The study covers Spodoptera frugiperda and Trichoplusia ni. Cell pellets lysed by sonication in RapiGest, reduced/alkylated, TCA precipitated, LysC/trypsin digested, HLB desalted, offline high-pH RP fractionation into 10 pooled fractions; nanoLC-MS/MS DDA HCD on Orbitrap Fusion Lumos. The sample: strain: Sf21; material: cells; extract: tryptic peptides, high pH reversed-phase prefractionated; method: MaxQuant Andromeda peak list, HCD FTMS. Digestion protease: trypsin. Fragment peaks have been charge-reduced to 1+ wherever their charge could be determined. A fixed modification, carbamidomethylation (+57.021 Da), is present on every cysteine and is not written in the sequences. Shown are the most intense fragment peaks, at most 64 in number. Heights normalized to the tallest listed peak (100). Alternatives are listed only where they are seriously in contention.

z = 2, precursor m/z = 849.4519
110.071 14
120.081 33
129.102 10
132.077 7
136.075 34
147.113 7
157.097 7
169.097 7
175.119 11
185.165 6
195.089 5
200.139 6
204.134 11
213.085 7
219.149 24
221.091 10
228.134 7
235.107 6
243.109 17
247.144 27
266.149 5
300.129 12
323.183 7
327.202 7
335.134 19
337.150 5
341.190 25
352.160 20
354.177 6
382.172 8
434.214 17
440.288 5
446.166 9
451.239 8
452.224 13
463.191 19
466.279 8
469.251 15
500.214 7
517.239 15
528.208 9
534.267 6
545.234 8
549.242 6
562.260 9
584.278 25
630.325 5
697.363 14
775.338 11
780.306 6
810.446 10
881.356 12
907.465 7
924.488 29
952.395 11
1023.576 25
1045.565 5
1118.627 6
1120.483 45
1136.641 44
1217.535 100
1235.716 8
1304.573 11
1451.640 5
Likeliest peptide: YGNQVLVNLIDQHGK
Posterior probability: 99%
Modifications: none; Formula: C75H120N22O23; Theoretical neutral mass: 1696.8897 Da; Precursor mass error: -0.2 ppm; Bonds covered: 12 of 14; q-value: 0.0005; Observed mass: 1696.889 Da; Order not shown by the fragments: Y1-G2, L6-V7
Fragment ions: 110.071 is immonium H; 129.102 is y1-H2O; 136.075 is immonium Y; 147.113 is y1; 204.134 is y2; 221.091 is b2; 300.129 is int GNQ; 323.183 is y3-H2O; 327.202 is int LVN; 335.134 is b3; 341.190 is y3; 440.288 is int QVLV; 446.166 is b4-NH3; 451.239 is y4-H2O; 452.224 is y4-NH3; 463.191 is b4; 469.251 is y4; 534.267 is a5; 545.234 is b5-NH3; 562.260 is b5; 584.278 is y5; 697.363 is y6; 810.446 is y7; 907.465 is y8-NH3; 924.488 is y8; 1118.627 is y10-H2O; 1136.641 is y10; 1235.716 is y11